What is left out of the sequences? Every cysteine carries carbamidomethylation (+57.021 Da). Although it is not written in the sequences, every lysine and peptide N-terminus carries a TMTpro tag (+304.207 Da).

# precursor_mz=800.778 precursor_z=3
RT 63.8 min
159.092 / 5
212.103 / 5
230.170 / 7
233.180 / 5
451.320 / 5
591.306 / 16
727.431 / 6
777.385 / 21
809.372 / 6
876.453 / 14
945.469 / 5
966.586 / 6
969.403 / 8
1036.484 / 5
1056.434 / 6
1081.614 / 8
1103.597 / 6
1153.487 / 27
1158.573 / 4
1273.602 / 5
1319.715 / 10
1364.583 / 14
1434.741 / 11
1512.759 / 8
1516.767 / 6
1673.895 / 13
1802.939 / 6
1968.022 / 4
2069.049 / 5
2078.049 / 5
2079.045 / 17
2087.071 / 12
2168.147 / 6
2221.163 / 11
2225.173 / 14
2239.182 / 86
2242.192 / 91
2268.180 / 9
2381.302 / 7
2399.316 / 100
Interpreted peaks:
- 451.32: y1 +K
- 727.43: y3 +EF
- 1434.74: y9
- 966.59: b3 +NKD
- 1103.60: b4 +D(na)
- 1673.90: b9
- 1802.94: b10 +E
Top candidate: NKDDQITLDEFK with a sodium ion in place of a proton (+21.982 Da); the site is not settled
Probability correct: 0.40
Other possibilities: another sequence or form [0.60]
Neutral mass: 2399.312 Da

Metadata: The sample originates from Rattus norvegicus. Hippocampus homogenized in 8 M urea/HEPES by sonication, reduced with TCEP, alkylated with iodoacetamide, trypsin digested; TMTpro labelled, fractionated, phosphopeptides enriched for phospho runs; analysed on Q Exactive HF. Sample conditions: material: hippocampus; time: aged (70 weeks old at start); tmt mix: ethanol gavage and water gavage rats; fraction: 24. Proteolytic enzyme: trypsin. The spectra were recorded on Q Exactive HF.